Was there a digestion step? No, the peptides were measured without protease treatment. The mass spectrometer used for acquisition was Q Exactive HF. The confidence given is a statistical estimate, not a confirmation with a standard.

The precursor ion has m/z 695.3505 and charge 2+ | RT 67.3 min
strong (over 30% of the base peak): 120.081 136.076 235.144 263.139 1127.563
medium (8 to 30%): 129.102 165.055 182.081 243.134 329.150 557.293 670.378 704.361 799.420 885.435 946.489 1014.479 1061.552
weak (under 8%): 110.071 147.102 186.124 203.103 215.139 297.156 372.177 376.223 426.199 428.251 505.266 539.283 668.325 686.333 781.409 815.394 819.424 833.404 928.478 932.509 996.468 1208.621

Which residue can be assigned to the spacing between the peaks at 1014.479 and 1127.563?
Between the peaks lies a gap of 113.084, matching leucine or isoleucine (L/I), for which the residue mass is 113.084.

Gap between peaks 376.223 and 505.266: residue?
The residue mass of glutamate (E) is 129.043, which matches the gap of 129.043.

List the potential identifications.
{"YVLEGKELEFY": 0.99}

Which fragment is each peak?
y1 at 182.081 | y2 at 329.150 | y7 at 885.435 | y8 at 1014.479 | y9 at 1127.563 | b2 at 263.139 | b3 at 376.223 | b4 at 505.266 | b7 at 819.424 | b8 at 932.509 | b9 at 1061.552 | b10 at 1208.621 | y8-H2O at 996.468 | a2 at 235.144 | internal GK at 186.124 | internal LE-CO at 215.139 | internal LE at 243.134 | internal ELE at 372.177 | internal LEGK at 428.251 | Imm-F at 120.081 | Imm-Y at 136.076